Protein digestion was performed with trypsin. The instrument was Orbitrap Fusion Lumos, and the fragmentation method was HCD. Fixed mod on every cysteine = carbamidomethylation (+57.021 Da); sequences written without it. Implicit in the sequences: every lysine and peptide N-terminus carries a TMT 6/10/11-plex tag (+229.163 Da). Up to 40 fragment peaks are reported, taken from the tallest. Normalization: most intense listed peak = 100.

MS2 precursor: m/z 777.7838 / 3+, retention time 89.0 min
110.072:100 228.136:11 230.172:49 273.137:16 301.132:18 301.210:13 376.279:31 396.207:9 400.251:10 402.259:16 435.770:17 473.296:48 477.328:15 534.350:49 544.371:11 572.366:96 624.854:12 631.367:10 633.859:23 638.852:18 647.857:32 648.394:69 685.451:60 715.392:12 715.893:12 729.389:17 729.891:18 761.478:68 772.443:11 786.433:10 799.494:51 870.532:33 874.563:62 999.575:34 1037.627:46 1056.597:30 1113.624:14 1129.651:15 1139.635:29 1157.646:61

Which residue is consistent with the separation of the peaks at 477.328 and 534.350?
Peak-to-peak difference 57.022; matches glycine (G), residue mass 57.021.

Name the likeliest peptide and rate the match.
ATAVLNAEGTHYLLNGTK (confidence 99%)

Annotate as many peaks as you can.
110.072  imm(H)
228.136  internal LN
230.172  whole tag
273.137  internal HY-CO
301.132  internal HY
301.210  b1
376.279  y1
402.259  b2
473.296  b3
477.328  y2
534.350  y3
544.371  a4
572.366  b4
631.367  y4-NH3
638.852  b11-H2O 2+
647.857  b11 2+
648.394  y4
685.451  b5
729.389  b12 2+
729.891  b12 2+ isotope
761.478  y5
799.494  b6
870.532  b7
874.563  y6
999.575  b8
1037.627  y7
1056.597  b9
1129.651  a10
1139.635  b10-H2O
1157.646  b10

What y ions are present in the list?
y1, y2, y3, y4, y5, y6 and y7.

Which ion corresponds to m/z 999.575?
The ion observed at m/z 999.575 is b8. It represents the first 8 residues (ATAVLNAE), charge 1+.

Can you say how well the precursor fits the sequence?
Against the calculated m/z of 777.7739, the error is +12.7 ppm.

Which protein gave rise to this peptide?
Acyl-CoA dehydrogenase domain protein (Dhaf_4530, B8FWN3), residues 162 to 179.